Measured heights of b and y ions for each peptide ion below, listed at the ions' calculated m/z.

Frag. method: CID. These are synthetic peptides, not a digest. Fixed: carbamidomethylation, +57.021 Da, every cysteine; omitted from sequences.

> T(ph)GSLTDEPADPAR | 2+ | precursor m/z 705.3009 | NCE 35
626.326 1.000 <y6>, 343.209 0.510 <y3>, 870.395 0.480 <y8>, 971.443 0.330 <y9>, 1067.393 0.290 <b10>,
755.368 0.220 <y7>, 540.207 0.200 <b5>, 784.276 0.190 <b7>, 1084.527 0.180 <y10>, 326.075 0.130 <b3>,
458.236 0.120 <y4>, 655.233 0.120 <b6>, 586.283 0.070 <y11(2+)>, 952.366 0.070 <b9>, 529.273 0.040 <y5>,
439.159 0.030 <b4>, 542.767 0.030 <y10(2+)>, 1235.483 0.030 <b12>, 239.043 0.020 <b2>, 313.666 0.020 <y6(2+)>,
486.225 0.020 <y9(2+)>, 614.794 0.020 <y12(2+)>, 246.156 0.010 <y2>

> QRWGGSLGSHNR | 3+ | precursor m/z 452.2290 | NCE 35
570.274 1.000 <y5>, 442.720 0.260 <y9(2+)>, 285.641 0.220 <y5(2+)>, 672.321 0.200 <b6>, 426.221 0.170 <y3>,
513.253 0.150 <y4>, 342.183 0.110 <y6(2+)>, 213.614 0.100 <y3(2+)>, 289.162 0.090 <y2>, 785.405 0.090 <b7>,
257.130 0.070 <y4(2+)>, 393.206 0.060 <b7(2+)>, 585.289 0.060 <b5>, 385.699 0.050 <y7(2+)>, 414.210 0.050 <y8(2+)>,
421.717 0.050 <b8(2+)>, 336.664 0.040 <b6(2+)>, 533.763 0.040 <b10(2+)>, 535.760 0.040 <y10(2+)>, 590.784 0.040 <b11(2+)>,
613.810 0.030 <y11(2+)>, 683.358 0.030 <y6>, 842.427 0.030 <b8>, 175.119 0.020 <y1>, 528.268 0.020 <b4>,
929.459 0.020 <b9>, 471.246 0.010 <b3>

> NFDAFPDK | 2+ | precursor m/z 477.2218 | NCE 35
692.325 1.000 <y6>, 262.140 0.350 <y2>, 359.193 0.250 <y3>, 577.298 0.200 <y5>, 506.261 0.170 <y4>,
448.183 0.100 <b4>, 595.251 0.100 <b5>, 420.200 0.080 <y7(2+)>, 377.146 0.070 <b3>, 839.393 0.050 <y7>,
807.331 0.020 <b7>, 147.113 0.010 <y1>

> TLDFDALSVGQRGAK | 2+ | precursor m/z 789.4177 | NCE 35
624.838 1.000 <y12(2+)>, 802.453 0.770 <y8>, 616.353 0.670 <y6>, 986.574 0.660 <y10>, 682.352 0.570 <y13(2+)>,
715.421 0.350 <y7>, 915.537 0.350 <y9>, 1101.601 0.230 <y11>, 493.791 0.210 <y10(2+)>, 592.261 0.140 <b5>,
1363.696 0.120 <y13>, 330.166 0.110 <b3>, 716.365 0.110 <b14(2+)>, 1431.723 0.110 <b14>, 663.298 0.100 <b6>,
431.272 0.080 <y4>, 1248.670 0.080 <y12>, 551.304 0.070 <y11(2+)>, 738.894 0.070 <y14(2+)>, 776.383 0.070 <b7>,
1303.664 0.070 <b12>, 559.331 0.060 <y5>, 863.415 0.040 <b8>, 401.730 0.030 <y8(2+)>, 458.272 0.030 <y9(2+)>,
477.234 0.030 <b4>, 1360.686 0.030 <b13>, 275.171 0.020 <y3>, 652.336 0.020 <b12(2+)>, 680.846 0.020 <b13(2+)>,
962.483 0.020 <b9>

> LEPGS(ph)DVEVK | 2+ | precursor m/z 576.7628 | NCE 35
455.700 1.000 <y8(2+)>, 910.392 0.430 <y8>, 243.134 0.160 <b2>, 407.173 0.120 <y7(2+)>, 564.207 0.120 <b5>,
520.221 0.100 <y9(2+)>, 375.224 0.050 <y3>, 246.181 0.040 <y2>, 474.292 0.040 <y4>, 778.302 0.040 <b7>,
813.339 0.040 <y7>, 397.208 0.020 <b4>, 679.233 0.020 <b6>, 756.318 0.020 <y6>, 1006.413 0.020 <b9>,
340.187 0.010 <b3>, 589.319 0.010 <y5>, 907.344 0.010 <b8>

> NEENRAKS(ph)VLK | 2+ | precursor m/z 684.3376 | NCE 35
842.411 1.000 <b7>, 562.795 0.900 <y9(2+)>, 611.285 0.500 <b10(2+)>, 627.316 0.480 <y10(2+)>, 359.265 0.400 <y3>,
526.264 0.320 <y4>, 421.709 0.220 <b7(2+)>, 1221.562 0.170 <b10>, 643.279 0.150 <b5>, 714.317 0.110 <b6>,
260.197 0.100 <y2>, 498.274 0.080 <y8(2+)>, 881.497 0.080 <y7>, 654.359 0.070 <y5>, 995.540 0.070 <y8>,
1124.582 0.060 <y9>, 244.093 0.050 <b2>, 505.209 0.050 <b8(2+)>, 725.396 0.040 <y6>, 373.135 0.030 <b3>,
441.252 0.030 <y7(2+)>, 554.743 0.030 <b9(2+)>, 487.178 0.020 <b4>, 1108.478 0.020 <b9>, 1009.410 0.010 <b8>

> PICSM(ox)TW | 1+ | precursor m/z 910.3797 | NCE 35
706.290 1.000 <b6>, 605.242 0.964 <b5>, 700.243 0.786 <y5>, 371.175 0.714 <b3>, 458.207 0.464 <b4>,
813.327 0.143 <y6>, 453.180 0.107 <y3>, 540.212 0.107 <y4>

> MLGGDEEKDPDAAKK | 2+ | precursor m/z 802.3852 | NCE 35
975.409 1.000 <b9>, 629.362 0.980 <y6>, 680.323 0.270 <y13(2+)>, 1187.489 0.200 <b11>, 417.282 0.190 <y4>,
1329.563 0.160 <b13>, 744.389 0.120 <y7>, 729.332 0.110 <b14(2+)>, 872.484 0.100 <y8>, 1359.639 0.080 <y13>,
860.382 0.070 <b8>, 501.267 0.060 <y9(2+)>, 665.285 0.060 <b13(2+)>, 736.865 0.050 <y14(2+)>, 1258.526 0.050 <b12>,
1457.658 0.050 <b14>, 474.202 0.040 <b5>, 359.175 0.030 <b4>, 488.208 0.030 <b9(2+)>, 603.244 0.030 <b6>,
732.287 0.030 <b7>, 1001.526 0.030 <y9>, 1130.569 0.030 <y10>, 275.208 0.020 <y2>, 651.812 0.020 <y12(2+)>,
1072.462 0.020 <b10>, 1245.596 0.020 <y11>, 245.132 0.010 <b2>, 1302.617 0.010 <y12>

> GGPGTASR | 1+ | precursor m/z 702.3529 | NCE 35
528.241 1.000 <b7>, 588.310 0.800 <y6>, 441.209 0.314 <b6>, 370.172 0.243 <b5>, 491.257 0.243 <y5>,
333.188 0.229 <y3>, 645.331 0.229 <y7>, 434.236 0.171 <y4>, 262.151 0.143 <y2>, 212.103 0.100 <b3>,
269.124 0.057 <b4>

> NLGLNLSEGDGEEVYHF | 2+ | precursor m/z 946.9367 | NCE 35
1268.507 1.000 <y11>, 1052.432 0.640 <y9>, 833.373 0.420 <y15(2+)>, 880.384 0.400 <y7>, 1495.634 0.390 <y13>,
864.397 0.360 <b16(2+)>, 1181.475 0.350 <y10>, 898.463 0.310 <b9>, 1381.591 0.260 <y12>, 466.208 0.250 <y3>,
694.320 0.230 <y5>, 591.241 0.190 <y10(2+)>, 625.367 0.180 <b6>, 841.441 0.160 <b8>, 1013.490 0.160 <b10>,
565.277 0.150 <y4>, 823.362 0.140 <y6>, 889.915 0.130 <y16(2+)>, 285.156 0.110 <b3>, 995.411 0.110 <y8>,
1328.596 0.110 <b13>, 303.145 0.080 <y2>, 804.862 0.080 <y14(2+)>, 398.240 0.070 <b4>, 512.283 0.070 <b5>,
712.399 0.070 <b7>, 1199.554 0.060 <b12>, 634.757 0.050 <y11(2+)>, 1427.665 0.050 <b14>, 1590.728 0.050 <b15>,
748.320 0.030 <y13(2+)>, 1665.739 0.030 <y15>, 1608.718 0.010 <y14>

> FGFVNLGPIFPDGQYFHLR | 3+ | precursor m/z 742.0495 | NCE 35
773.894 1.000 <y13(2+)>, 887.457 0.570 <y15(2+)>, 830.436 0.230 <y14(2+)>, 936.991 0.230 <y16(2+)>, 640.315 0.200 <y10(2+)>,
1132.553 0.170 <y9>, 566.780 0.130 <y9(2+)>, 678.361 0.120 <b6>, 352.166 0.080 <b3>, 460.741 0.040 <y7(2+)>,
920.474 0.040 <y7>, 451.234 0.030 <b4>, 565.277 0.030 <b5>, 572.330 0.030 <y4>, 735.394 0.030 <y5>,
1010.526 0.030 <y17(2+)>, 1039.036 0.030 <y18(2+)>, 1092.588 0.030 <b10>, 1279.622 0.030 <y10>, 425.262 0.020 <y3>,
945.519 0.020 <b9>, 1035.501 0.020 <y8>

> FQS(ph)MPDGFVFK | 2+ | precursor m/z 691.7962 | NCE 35
809.419 1.000 <y7>, 597.340 0.470 <y5>, 1107.458 0.270 <y9>, 276.134 0.190 <b2>, 540.318 0.110 <y4>,
940.460 0.110 <y8>, 443.133 0.080 <b3>, 393.250 0.070 <y3>, 294.181 0.060 <y2>, 356.687 0.030 <y6(2+)>,
554.233 0.030 <y9(2+)>, 574.173 0.020 <b4>, 712.366 0.020 <y6>, 786.253 0.020 <b6>, 1235.517 0.020 <y10>,
405.213 0.010 <y7(2+)>, 470.733 0.010 <y8(2+)>, 843.274 0.010 <b7>

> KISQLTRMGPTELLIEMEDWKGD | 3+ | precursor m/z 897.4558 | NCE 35
1093.563 1.000 <b19(2+)>, 1186.603 0.930 <b20(2+)>, 784.945 0.510 <b14(2+)>, 1225.091 0.480 <y21(2+)>, 841.487 0.470 <b15(2+)>,
728.403 0.320 <b13(2+)>, 1122.477 0.320 <y9>, 1009.393 0.290 <y8>, 1281.633 0.290 <y22(2+)>, 1036.050 0.260 <b18(2+)>,
880.351 0.250 <y7>, 971.529 0.230 <b17(2+)>, 505.241 0.190 <y4>, 906.008 0.150 <b16(2+)>, 1010.479 0.140 <y17(2+)>,
671.861 0.130 <b12(2+)>, 749.310 0.130 <y6>, 827.510 0.130 <b7>, 1235.561 0.110 <y10>, 1250.651 0.110 <b21(2+)>,
620.267 0.100 <y5>, 319.161 0.070 <y3>, 838.398 0.070 <y14(2+)>, 866.909 0.070 <y15(2+)>, 1015.572 0.070 <b9>,
1061.003 0.050 <y18(2+)>, 1117.545 0.050 <y19(2+)>, 607.340 0.040 <b11(2+)>, 932.429 0.040 <y16(2+)>, 958.550 0.040 <b8>,
1112.625 0.040 <b10>, 1181.574 0.040 <y20(2+)>, 1348.645 0.040 <y11>, 674.826 0.030 <y11(2+)>, 739.348 0.030 <y12(2+)>,
457.277 0.020 <b4>, 479.779 0.020 <b8(2+)>, 508.289 0.020 <b9(2+)>, 556.816 0.020 <b10(2+)>, 570.361 0.020 <b5>,
618.284 0.020 <y10(2+)>, 1213.672 0.020 <b11>, 1279.161 0.020 <b22(2+)>, 1342.715 0.020 <b12>, 1455.799 0.020 <b13>,
1568.883 0.020 <b14>, 1675.788 0.020 <y14>, 440.679 0.010 <y7(2+)>, 1477.688 0.010 <y12>